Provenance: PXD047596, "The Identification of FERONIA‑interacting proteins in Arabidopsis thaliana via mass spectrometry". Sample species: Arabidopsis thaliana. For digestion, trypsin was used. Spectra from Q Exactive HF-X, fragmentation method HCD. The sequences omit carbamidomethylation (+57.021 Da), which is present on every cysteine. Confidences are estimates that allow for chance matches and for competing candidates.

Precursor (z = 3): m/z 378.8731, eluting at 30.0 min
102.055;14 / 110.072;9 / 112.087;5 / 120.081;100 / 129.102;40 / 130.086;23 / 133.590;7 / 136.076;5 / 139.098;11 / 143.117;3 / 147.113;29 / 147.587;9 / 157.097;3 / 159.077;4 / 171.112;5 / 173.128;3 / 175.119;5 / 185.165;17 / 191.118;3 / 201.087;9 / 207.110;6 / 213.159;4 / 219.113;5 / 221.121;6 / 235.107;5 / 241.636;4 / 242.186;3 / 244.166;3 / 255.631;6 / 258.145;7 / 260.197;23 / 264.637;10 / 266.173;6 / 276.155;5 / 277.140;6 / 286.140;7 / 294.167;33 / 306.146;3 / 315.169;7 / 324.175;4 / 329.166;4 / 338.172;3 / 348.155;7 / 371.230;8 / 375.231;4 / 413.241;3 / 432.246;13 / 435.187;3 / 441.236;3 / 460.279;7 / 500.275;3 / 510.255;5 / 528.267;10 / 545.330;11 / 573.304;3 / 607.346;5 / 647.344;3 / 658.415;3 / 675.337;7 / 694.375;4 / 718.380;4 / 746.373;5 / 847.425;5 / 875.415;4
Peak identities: {"102.055": "imm E", "110.072": "imm H", "112.087": "imm R-NH3", "120.081": "imm F", "129.102": "y1-H2O", "130.086": "y1-NH3", "147.113": "y1", "147.587": "b2++", "191.118": "int(FA-CO)", "201.087": "int(AE)", "219.113": "int(FA)", "221.121": "b3++", "235.107": "int(FS)", "242.186": "y2-H2O", "255.631": "b4-H2O++", "260.197": "y2", "264.637": "b4++", "266.173": "a2", "276.155": "b2-H2O", "277.140": "b2-NH3", "294.167": "b2", "306.146": "int(SFA)", "329.166": "b5-H2O++", "338.172": "b5++", "348.155": "int(FAE)", "371.230": "y3-H2O", "413.241": "a3", "435.187": "int(SFAE)", "441.236": "b3", "460.279": "y4", "500.275": "a4", "510.255": "b4-H2O", "528.267": "b4", "607.346": "y5", "647.344": "a5", "675.337": "b5", "694.375": "y6", "718.380": "a6", "746.373": "b6", "847.425": "a7", "875.415": "b7"}
Peptide candidates:
1. RHFSFAEIK, probability 99%
Modified residues: none | Molecular formula: C53H79N15O13 | Calculated monoisotopic mass: 1133.5982 Da | Precursor error: -0.6 ppm | Bond coverage: 7 of 8 | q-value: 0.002 | Cleavage: one end was not made by the enzyme | Residues whose order the peaks leave open: R1-H2